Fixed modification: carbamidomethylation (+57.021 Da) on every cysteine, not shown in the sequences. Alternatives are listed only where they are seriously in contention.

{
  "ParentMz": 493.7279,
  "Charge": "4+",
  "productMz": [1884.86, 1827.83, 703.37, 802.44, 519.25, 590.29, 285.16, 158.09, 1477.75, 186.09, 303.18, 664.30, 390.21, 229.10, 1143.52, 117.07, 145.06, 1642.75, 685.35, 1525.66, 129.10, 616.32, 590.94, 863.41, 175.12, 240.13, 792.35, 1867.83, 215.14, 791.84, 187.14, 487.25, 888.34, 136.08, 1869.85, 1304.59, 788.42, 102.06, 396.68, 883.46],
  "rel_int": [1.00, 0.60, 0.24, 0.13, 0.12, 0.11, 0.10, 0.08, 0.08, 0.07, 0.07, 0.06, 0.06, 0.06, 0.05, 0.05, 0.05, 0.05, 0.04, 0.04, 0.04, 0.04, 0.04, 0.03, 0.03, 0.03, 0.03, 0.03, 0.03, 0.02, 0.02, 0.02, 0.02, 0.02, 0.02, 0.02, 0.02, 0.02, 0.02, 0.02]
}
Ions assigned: 175.12 -> y1; 303.18 -> y3; 1143.52 -> y9; 1642.75 -> y13; 590.94 -> y14+++; 1827.83 -> y15; 1884.86 -> y16; 145.06 -> b2; 158.09 -> y1-NH3; 1867.83 -> y16-NH3; 117.07 -> a2; 186.09 -> int GQ; 285.16 -> int GQV; 102.06 -> E immonium; 136.08 -> Y immonium
Plausible peptides:
1. SGGQVRDEYRQDYDAGR [90%]
Modified residues: none | Chemical formula: C80H122N28O31 | Theoretical neutral mass: 1970.8831 Da | Intensity explained: 64% | Species: Homo sapiens

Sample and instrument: Sample organism: Homo sapiens. Sample details: strain: HCT116; material: cells; treatment: DSP crosslinking; extract: immunoprecipitation, on-bead tryptic digest. The protease used was trypsin. Measurements were performed with Q Exactive Plus as the instrument. Charge deconvolution was applied to those fragments whose charge was readable.